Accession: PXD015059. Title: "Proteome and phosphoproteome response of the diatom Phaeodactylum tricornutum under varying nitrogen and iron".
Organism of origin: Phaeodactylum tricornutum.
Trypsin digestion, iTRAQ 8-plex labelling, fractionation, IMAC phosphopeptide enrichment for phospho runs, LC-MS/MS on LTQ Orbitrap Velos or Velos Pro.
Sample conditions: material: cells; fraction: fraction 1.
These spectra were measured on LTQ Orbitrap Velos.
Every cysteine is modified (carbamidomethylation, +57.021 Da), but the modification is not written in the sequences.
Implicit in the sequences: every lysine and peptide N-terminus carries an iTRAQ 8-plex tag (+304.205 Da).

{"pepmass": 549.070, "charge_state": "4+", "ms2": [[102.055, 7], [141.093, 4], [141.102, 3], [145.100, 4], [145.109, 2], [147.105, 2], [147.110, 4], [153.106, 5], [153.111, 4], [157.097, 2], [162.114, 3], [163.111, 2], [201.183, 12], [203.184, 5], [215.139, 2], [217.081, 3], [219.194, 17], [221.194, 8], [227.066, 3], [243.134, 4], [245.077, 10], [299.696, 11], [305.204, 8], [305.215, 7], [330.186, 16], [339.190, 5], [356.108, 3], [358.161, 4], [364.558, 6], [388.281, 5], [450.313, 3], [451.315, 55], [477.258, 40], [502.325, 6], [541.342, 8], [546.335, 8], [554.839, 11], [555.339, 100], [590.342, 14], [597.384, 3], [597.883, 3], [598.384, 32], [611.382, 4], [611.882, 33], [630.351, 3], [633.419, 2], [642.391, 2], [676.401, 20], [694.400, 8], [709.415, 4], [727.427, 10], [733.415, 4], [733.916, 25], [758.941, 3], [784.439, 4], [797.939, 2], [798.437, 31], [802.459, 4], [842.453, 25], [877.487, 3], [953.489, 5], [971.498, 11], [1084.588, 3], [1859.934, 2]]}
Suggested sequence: GDISKLEDEFK
Certainty: near certain, 99%
Lower-ranked matches: none in contention
Modified residues: only the fixed ones; Formula: C77[13C]21H161N22[15N]3O30; Calculated mass: 2192.2457 Da; Cleavages seen: 9 of 10; Precursor neutral mass: 2192.251 Da
Peak assignments:
* 102.055 = Imm-E
* 215.139 = internal-LE-CO
* 217.081 = internal-ED-CO
* 227.066 = internal-ED-H2O
* 243.134 = internal-LE
* 245.077 = internal-ED
* 299.696 = y2(2+)
* 305.215 = tag ion
* 358.161 = internal-LED
* 451.315 = y1
* 477.258 = b2
* 546.335 = b5-H2O(2+)
* 555.339 = b5(2+)
* 590.342 = b3
* 598.384 = y2
* 611.882 = b6(2+)
* 633.419 = internal-ISK
* 676.401 = b7(2+)
* 709.415 = y3-H2O
* 727.427 = y3
* 733.916 = b8(2+)
* 758.941 = y7(2+)
* 798.437 = b9(2+)
* 802.459 = y8(2+)
* 842.453 = y4
* 953.489 = y5-H2O
* 971.498 = y5
* 1084.588 = y6